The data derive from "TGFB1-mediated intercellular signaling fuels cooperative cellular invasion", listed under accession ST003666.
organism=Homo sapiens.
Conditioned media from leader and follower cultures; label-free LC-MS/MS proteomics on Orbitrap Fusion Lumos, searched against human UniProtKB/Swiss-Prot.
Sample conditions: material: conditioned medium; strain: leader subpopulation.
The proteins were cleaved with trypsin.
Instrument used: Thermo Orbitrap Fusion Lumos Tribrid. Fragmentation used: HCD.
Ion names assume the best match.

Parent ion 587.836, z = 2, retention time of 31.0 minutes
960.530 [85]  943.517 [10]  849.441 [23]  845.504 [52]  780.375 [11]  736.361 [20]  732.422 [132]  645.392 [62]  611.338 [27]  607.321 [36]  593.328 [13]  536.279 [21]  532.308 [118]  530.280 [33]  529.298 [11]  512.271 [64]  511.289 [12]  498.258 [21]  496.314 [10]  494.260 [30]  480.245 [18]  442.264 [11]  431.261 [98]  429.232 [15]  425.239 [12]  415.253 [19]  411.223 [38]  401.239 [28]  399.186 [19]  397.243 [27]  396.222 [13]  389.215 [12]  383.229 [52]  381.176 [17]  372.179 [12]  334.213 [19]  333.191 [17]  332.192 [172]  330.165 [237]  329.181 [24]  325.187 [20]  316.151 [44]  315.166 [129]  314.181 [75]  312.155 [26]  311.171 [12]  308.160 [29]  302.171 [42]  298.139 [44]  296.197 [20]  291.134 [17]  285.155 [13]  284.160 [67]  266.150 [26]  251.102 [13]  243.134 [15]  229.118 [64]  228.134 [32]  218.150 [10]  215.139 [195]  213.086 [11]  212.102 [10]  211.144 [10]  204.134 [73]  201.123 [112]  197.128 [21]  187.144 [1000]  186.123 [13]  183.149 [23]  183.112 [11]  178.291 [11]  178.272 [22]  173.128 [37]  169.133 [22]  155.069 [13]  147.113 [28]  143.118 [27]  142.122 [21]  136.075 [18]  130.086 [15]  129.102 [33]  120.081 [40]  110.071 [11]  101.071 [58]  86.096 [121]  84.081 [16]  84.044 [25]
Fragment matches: 147.113 = y1, 204.134 = y2, 332.192 = y3, 431.261 = y4, 532.308 = y5, 645.392 = y6, 732.422 = y7, 845.504 = y8, 960.530 = y9, 215.139 = b2, 330.165 = b3, 530.280 = b5, 129.102 = y1-H2O, 130.086 = y1-NH3, 186.123 = y2-H2O, 314.181 = y3-H2O, 315.166 = y3-NH3, 197.128 = b2-H2O, 312.155 = b3-H2O, 425.239 = b4-H2O, 512.271 = b5-H2O, 187.144 = a2, 302.171 = a3, 173.128 = internal LS-CO, 183.112 = internal LS-H2O, 201.123 = internal LS, 228.134 = internal VQ, 229.118 = internal LD, 285.155 = internal VQG, 298.139 = internal DLS-H2O, 311.171 = internal TVQ-H2O, 316.151 = internal DLS, 329.181 = internal TVQ, 401.239 = internal SLTV, 415.253 = internal LSLT, 429.232 = internal LDLS, 442.264 = internal LTVQ, 84.044 = immonium Q-NH3, 84.081 = immonium K-NH3, 86.096 = immonium L/I, 101.071 = immonium Q
Match: TLDLSLTVQGK
Estimated confidence: 99%
Molecular formula: C51H91N13O18
Monoisotopic mass: 1173.6605 Da
Backbone bonds with an ion: 9 of 10
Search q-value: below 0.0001
Source protein: Thrombospondin-1 (THBS1, P07996)
Protein positions: 127-137
Organism: Homo sapiens
Termini: one end was not made by the enzyme
Residues the ladder does not order: T1-L2